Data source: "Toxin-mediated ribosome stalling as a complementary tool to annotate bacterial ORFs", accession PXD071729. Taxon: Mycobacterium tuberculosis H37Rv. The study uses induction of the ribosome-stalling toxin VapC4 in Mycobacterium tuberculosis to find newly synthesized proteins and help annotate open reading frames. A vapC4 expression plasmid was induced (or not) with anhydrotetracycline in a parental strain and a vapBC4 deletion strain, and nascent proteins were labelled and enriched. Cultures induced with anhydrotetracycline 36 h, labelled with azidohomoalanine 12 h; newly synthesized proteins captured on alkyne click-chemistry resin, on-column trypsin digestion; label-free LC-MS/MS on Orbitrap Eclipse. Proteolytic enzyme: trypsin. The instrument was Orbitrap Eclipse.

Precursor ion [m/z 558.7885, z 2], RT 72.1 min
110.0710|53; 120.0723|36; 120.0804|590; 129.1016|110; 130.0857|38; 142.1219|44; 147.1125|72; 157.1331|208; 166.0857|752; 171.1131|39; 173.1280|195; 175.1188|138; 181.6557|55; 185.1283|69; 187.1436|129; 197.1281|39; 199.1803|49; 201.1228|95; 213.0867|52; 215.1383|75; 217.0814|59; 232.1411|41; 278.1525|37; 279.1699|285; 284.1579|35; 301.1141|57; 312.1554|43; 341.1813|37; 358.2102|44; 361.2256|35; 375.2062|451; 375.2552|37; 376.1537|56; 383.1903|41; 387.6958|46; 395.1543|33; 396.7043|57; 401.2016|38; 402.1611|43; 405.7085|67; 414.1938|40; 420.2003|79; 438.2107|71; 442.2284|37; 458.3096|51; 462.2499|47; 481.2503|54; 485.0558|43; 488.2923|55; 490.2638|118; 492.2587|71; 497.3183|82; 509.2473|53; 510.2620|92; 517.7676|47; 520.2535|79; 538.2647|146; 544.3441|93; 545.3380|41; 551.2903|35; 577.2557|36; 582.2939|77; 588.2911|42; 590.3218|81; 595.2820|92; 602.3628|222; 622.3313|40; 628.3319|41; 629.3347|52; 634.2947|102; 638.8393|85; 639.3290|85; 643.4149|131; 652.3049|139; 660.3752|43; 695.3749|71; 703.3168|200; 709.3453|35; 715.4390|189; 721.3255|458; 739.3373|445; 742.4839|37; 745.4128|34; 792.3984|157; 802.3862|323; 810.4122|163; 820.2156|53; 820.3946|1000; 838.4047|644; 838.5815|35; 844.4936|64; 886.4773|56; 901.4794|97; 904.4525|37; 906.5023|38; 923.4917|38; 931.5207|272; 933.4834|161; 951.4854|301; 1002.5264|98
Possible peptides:
1. ETVAHGGSVLF (prob. 99%)
PTMs: none | Elemental formula: C50H77N13O16 | Intensity explained: 50% | Cleavages seen: 8 of 10 | Protein: Small ribosomal subunit protein uS2 (rpsB, P9WH39) | Protein positions: 59-69 | Organism: Mycobacterium tuberculosis | Neutral mass: 1115.562 Da | Specificity: one end was not made by the enzyme
Marked peaks: 110.0710 imm(H); 120.0804 imm(F); 166.0857 y1; 171.1131 int(VA); 173.1280 int(TV-CO); 201.1228 int(TV); 213.0867 b2-H2O; 279.1699 y2; 312.1554 b3-H2O; 383.1903 b4-H2O; 401.2016 b4; 520.2535 b5-H2O; 538.2647 b5; 595.2820 b6; 634.2947 b7-H2O; 652.3049 b7; 721.3255 b8-H2O; 739.3373 b8; 810.4122 a9; 820.3946 b9-H2O; 838.4047 b9; 886.4773 y9; 923.4917 a10; 933.4834 b10-H2O; 951.4854 b10